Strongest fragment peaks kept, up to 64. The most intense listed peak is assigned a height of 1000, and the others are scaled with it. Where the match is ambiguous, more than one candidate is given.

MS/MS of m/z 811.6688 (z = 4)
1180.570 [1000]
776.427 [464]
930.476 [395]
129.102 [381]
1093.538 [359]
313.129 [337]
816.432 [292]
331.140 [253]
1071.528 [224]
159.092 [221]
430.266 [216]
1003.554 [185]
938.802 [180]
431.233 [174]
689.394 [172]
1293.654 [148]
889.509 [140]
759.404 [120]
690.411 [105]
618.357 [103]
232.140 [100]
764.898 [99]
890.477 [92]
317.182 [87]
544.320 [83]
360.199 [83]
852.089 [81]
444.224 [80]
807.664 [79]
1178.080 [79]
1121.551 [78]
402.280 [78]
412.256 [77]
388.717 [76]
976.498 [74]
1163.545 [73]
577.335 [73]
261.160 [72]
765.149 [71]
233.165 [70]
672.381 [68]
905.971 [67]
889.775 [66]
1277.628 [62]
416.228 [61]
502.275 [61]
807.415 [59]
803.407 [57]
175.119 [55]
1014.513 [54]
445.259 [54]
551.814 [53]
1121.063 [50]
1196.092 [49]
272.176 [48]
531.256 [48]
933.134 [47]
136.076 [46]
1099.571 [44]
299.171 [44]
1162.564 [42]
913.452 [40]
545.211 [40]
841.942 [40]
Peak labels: y1+ (175.119); y3+ (402.280); y5+ (618.357); y6+ (689.394); y7+ (776.427); y7++ (388.717); y8+ (889.509); y8++ (445.259); y9+ (1003.554); y9++ (502.275); y10++ (551.814); y22++ (1196.092); y23++ (1277.628); y23+++ (852.089); y24+++ (889.775); y25+++ (938.802); y26+++ (976.498); b3+ (317.182); b4+ (430.266); b5+ (577.335); b15++ (841.942); b16++ (905.971); b19++ (1071.528); b20++ (1121.063); b21++ (1178.080); y7-NH3+ (759.404); b3-H2O+ (299.171); b4-H2O+ (412.256); parent-NH3++++ (807.415); int IF-CO (233.165); int IF (261.160); immonium Y (136.076); parent-NH3++++ isotope (807.664)
Rank 1: STKIFLYDTTLRDGAQSEDVNLSATDKVR
Assignment confidence: 99%
Alternative assignments: -
Chemical formula: C139H227N39O50 | Calculated mass: 3242.6419 Da | Matched intensity: 40% | Protein match: Citramalate synthase (Amuc_2039, B2UP78) | Position in protein: 2-30 | Organism: Akkermansia muciniphila | Precursor neutral mass: 3242.646 Da
Further peaks fit a co-eluting peptide: GSWISYNGSQIAQGR (2+), giving y2+ (232.140); b3+ (331.140); y3+ (360.199); y4+ (431.233); b4+ (444.224); b5+ (531.256); y5+ (544.320); y6+ (672.381); y8+ (816.432); y9+ (930.476); y10+ (1093.538); y11+ (1180.570); y12+ (1293.654)

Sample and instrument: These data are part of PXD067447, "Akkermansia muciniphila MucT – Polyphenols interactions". Sample: Akkermansia muciniphila ATCC BAA-835. Sample details: strain: MucT (ATCC BAA-835); material: cells; medium: basal medium; treatment: vehicle control; time: 21 h. The digestion used trypsin. The instrument in this experiment was Orbitrap Exploris 480; ions were fragmented by HCD.